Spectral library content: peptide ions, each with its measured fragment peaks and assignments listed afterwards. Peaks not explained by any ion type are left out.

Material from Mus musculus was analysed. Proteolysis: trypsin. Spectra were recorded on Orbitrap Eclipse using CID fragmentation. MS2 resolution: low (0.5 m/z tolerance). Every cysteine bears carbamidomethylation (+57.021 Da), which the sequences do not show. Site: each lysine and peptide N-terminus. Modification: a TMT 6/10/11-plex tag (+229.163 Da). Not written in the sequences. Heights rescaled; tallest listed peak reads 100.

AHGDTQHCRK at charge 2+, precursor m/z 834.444
{301.0, 8} (b1),
{410.1, 7} (a2),
{438.3, 14} (b2),
{529.7, 25} (y6^2),
{610.2, 100} (b4),
{611.2, 9} (b4+i),
{674.4, 7} (y3-H2O),
{684.1, 31} (y9^2),
{692.3, 15} (y3),
{711.4, 12} (b5),
{825.3, 43} (precursor-H2O^2),
{1058.5, 91} (y6),
{1059.4, 12} (y6+i),
{1292.4, 24} (b9),
{1293.3, 8} (b9+i)
Probability: 0.95

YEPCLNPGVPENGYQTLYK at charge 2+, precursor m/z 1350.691
{494.3, 4} (a2),
{522.3, 23} (b2 or y2-NH3),
{539.3, 9} (y2),
{540.4, 2} (y2+i),
{652.5, 4} (y3),
{721.3, 3} (y10^2),
{751.3, 3} (a4),
{753.5, 6} (y4),
{754.5, 2} (y4+i),
{779.4, 6} (b4),
{780.5, 3} (b4+i),
{881.5, 3} (y5),
{882.5, 2} (y5+i),
{892.4, 15} (b5),
{989.4, 4} (b6-NH3),
{1006.4, 57} (b6),
{1101.5, 6} (y7),
{1103.5, 3} (b7),
{1104.6, 3} (b7+i),
{1160.5, 14} (b8),
{1161.5, 12} (b8+i),
{1215.5, 10} (y8),
{1231.5, 14} (a9),
{1242.5, 3} (b9-NH3),
{1259.6, 85} (b9),
{1423.6, 4} (y10-H2O),
{1424.6, 10} (y10-NH3),
{1425.7, 7} (y10-NH3+i),
{1441.7, 100} (y10),
{1485.7, 3} (b11),
{1540.8, 5} (y11),
{1694.8, 32} (y13)
Probability: 0.99

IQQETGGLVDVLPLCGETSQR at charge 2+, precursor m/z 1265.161
{443.3, 3} (a2),
{471.3, 7} (b2),
{491.2, 8} (y4),
{599.4, 8} (b3),
{677.2, 5} (y6),
{700.4, 5} (a4),
{728.4, 21} (b4),
{820.2, 3} (y7-NH3),
{829.4, 11} (b5),
{830.4, 3} (b5+i),
{837.2, 9} (y7),
{886.3, 8} (b6),
{887.2, 3} (b6+i),
{943.5, 15} (b7),
{950.4, 5} (y8),
{1028.4, 9} (a8),
{1030.4, 10} (y9-NH3),
{1047.4, 100} (y9),
{1048.4, 22} (y9+i),
{1056.5, 22} (b8),
{1057.5, 6} (b8+i),
{1138.7, 2} (b9-NH3),
{1142.4, 3} (y10-H2O),
{1143.5, 4} (y10-NH3),
{1155.5, 29} (b9),
{1156.6, 8} (b9+i),
{1160.5, 30} (y10),
{1161.4, 8} (y10+i),
{1241.6, 8} (y11-H2O),
{1270.6, 19} (b10),
{1271.6, 5} (b10+i),
{1369.7, 30} (b11),
{1370.8, 11} (b11+i),
{1374.6, 24} (y12),
{1375.6, 9} (y12+i),
{1464.7, 4} (b12-H2O),
{1465.7, 5} (b12-NH3),
{1482.8, 54} (b12),
{1483.9, 23} (b12+i),
{1586.8, 5} (y14),
{1643.8, 9} (y15),
{1692.8, 6} (b14),
{1700.8, 12} (y16),
{1701.9, 5} (y16+i),
{1801.8, 17} (y17),
{1802.9, 8} (y17+i),
{1931.0, 8} (y18)
Probability: 0.99

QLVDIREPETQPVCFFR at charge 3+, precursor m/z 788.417
{685.3, 38} (b4),
{686.4, 14} (b4+i),
{770.1, 3} (b11^2),
{831.2, 3} (y13-H2O^2),
{840.2, 100} (y13^2),
{1280.6, 2} (y10),
{1281.5, 1} (y10+i)
Probability: 0.99

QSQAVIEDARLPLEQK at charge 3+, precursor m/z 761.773
{376.2, 8} (y1),
{504.1, 10} (y2),
{573.3, 4} (b3),
{592.3, 100} (y8^2),
{644.3, 2} (b4),
{649.9, 9} (y9^2),
{664.2, 10} (b10^2),
{714.4, 3} (y10^2),
{726.4, 4} (b5-NH3),
{743.4, 12} (b5),
{746.5, 30} (y4),
{747.7, 4} (y4+i),
{820.7, 4} (y12^2),
{826.1, 8} (b13^2),
{843.5, 16} (y5),
{844.5, 5} (y5+i),
{956.5, 8} (y6),
{957.4, 3} (y6+i),
{963.9, 28} (y15^2),
{985.5, 5} (b7),
{1100.4, 48} (b8),
{1101.5, 36} (b8+i)
Probability: 0.99